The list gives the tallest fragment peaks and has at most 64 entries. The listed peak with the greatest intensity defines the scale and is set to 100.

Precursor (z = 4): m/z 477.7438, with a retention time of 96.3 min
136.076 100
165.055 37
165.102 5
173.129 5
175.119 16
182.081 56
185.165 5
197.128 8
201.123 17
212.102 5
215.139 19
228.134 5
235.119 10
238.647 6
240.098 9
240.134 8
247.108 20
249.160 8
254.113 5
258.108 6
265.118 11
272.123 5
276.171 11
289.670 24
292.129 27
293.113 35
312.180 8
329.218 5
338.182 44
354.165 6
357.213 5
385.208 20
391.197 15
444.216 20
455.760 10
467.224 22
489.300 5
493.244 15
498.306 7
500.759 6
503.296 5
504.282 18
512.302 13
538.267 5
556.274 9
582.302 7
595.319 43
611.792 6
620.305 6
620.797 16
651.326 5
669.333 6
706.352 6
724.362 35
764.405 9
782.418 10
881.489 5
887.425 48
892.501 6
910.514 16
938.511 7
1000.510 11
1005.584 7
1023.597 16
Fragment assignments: [(175.119, "y1 +R"), (338.182, "y2 +Y"), (467.224, "y3 +E"), (595.319, "y4 +K"), (724.362, "y5 +E"), (887.425, "y6 +Y"), (444.216, "y6^2+"), (1000.510, "y7 +I"), (500.759, "y7^2+"), (276.171, "b2 +FK"), (391.197, "b3 +D"), (504.282, "b4 +I"), (706.352, "y5-H2O"), (556.274, "y8-H2O^2+"), (620.305, "y9-H2O^2+"), (620.797, "y9-NH3^2+"), (240.098, "int(QE-H2O)"), (258.108, "int(QE)"), (265.118, "int(YE-CO)"), (293.113, "int(YE)"), (357.213, "int(KDI)"), (136.076, "Y immonium")]
Sequence: FKDIFQEIYEKEYR
Chance of being right: 99%
PTMs: none | Formula: C90H130N20O26 | Cleavages seen: 10 of 13 | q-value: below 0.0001 | Protein: Isocitrate dehydrogenase [NADP] (idh1, A0A8C4IYQ0) | Protein positions: 239-252 | Measured neutral mass: 1906.946 Da | Residues the ladder does not order: F1-K2, F5-E7

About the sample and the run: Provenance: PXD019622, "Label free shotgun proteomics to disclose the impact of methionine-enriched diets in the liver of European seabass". The analysed material came from Dicentrarchus labrax. Liver protein extracted in urea/thiourea/CHAPS, 2-D cleanup, SP3 preparation, Trypsin/LysC digestion; nanoLC on 50 cm C18 EASY-Spray column coupled to Q Exactive, positive DDA top-10 HCD; TOP3 precursor-intensity label-free quantification. Recorded for this sample: material: liver; time: 85 days of feeding. The proteins underwent trypsin digestion. Measured on Q Exactive.